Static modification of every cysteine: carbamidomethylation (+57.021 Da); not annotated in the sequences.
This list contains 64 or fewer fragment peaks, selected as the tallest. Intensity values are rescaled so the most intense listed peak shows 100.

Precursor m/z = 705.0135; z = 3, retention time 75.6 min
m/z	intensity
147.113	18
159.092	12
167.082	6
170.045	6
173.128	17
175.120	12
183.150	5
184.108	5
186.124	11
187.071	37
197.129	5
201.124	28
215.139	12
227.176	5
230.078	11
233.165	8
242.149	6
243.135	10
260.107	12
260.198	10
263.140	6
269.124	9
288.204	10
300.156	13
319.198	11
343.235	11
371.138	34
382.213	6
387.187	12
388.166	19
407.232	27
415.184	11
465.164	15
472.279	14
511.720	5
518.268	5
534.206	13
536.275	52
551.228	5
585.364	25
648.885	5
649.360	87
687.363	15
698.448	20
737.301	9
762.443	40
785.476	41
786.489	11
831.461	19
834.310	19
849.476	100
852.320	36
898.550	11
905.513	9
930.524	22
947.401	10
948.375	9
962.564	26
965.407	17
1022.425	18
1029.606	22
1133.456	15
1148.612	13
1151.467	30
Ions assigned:
147.11 → y1 +K
260.20 → y2 +L
407.23 → y3 +M(+15.99)
536.28 → y4 +E
649.36 → y5 +I
762.44 → y6 +L
849.48 → y7 +S
962.56 → y8 +L
260.11 → b2 +QM
388.17 → b3 +Q
551.23 → b4 +Y
852.32 → b7 +GED
965.41 → b8 +L
1022.43 → b9 +G
1151.47 → b10 +E
343.24 → y3-CH4SO
472.28 → y4-CH4SO
518.27 → y4-H2O
585.36 → y5-CH4SO
698.45 → y6-CH4SO
785.48 → y7-CH4SO
831.46 → y7-H2O
371.14 → b3-NH3
534.21 → b4-NH3
834.31 → b7-H2O
947.40 → b8-H2O
948.38 → b8-NH3
1133.46 → b10-H2O
173.13 → int LS-CO
187.07 → int GE
201.12 → int LS
215.14 → int EL-CO
227.18 → int LI
243.14 → int EL
300.16 → int LGE
387.19 → int GELS
415.18 → int GEDL
465.16 → int YGED
Possible sequences:
#1 QMQYGEDLGELSLIEM(+15.99)LK (confidence 0.99)
Modifications: oxidation on M16 | Elemental formula: C91H149N21O32S2 | Calculated monoisotopic mass: 2112.0119 Da | Precursor error: +3.2 ppm | Backbone bonds with an ion: 14 of 17 | Protein match: Uncharacterized protein (PSYICH_LOCUS2143, A0A9P0CI49) | Organism: Psylliodes chrysocephalus | Neutral mass: 2112.019 Da | Residues the ladder does not order: Q1-M2, G5-D7

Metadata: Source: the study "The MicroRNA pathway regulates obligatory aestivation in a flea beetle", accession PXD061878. The biological source of the sample is Psylliodes chrysocephalus. Digestion of the proteins employed trypsin. Mass spectrometer: Q Exactive. Fragmentation method: HCD.